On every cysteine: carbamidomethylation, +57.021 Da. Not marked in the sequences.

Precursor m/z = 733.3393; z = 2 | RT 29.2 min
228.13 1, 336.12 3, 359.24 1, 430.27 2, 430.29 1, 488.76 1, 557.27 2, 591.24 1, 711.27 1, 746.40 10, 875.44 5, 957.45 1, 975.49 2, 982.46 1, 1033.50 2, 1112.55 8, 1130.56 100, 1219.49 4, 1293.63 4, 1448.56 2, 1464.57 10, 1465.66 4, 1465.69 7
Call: DGYPGTEGCVALAR
Estimated probability: 99%
Elemental formula: C61H96N18O22S; Monoisotopic mass: 1464.6667 Da; Precursor error: -1.8 ppm; Share of listed intensity explained: 83%; From protein: L,D-transpeptidase LdtX (ldtX, A0A0H3CG77); Residues: 135-148; Organism: Caulobacter vibrioides; Neutral mass: 1464.664 Da; Stretches of unproven order: D1-G2, G5-T6, G8-V10, L12-R14
Peak identities: b_3 at 336.12; y_3 at 359.24; y_4 at 430.27; y_11-NH3^2+ at 557.27; b_6 at 591.24; y_7 at 746.40; y_8 at 875.44; y_10 at 1033.50; y_11-H2O at 1112.55; y_11 at 1130.56; y_12 at 1293.63; p at 1465.66

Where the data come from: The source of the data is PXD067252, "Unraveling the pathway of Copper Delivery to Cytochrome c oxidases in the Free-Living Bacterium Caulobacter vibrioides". The sample comes from Caulobacter vibrioides NA1000. Sample conditions: strain: NA1000; material: whole cells. Protease used: trypsin. Note that the instrument was timsTOF Pro.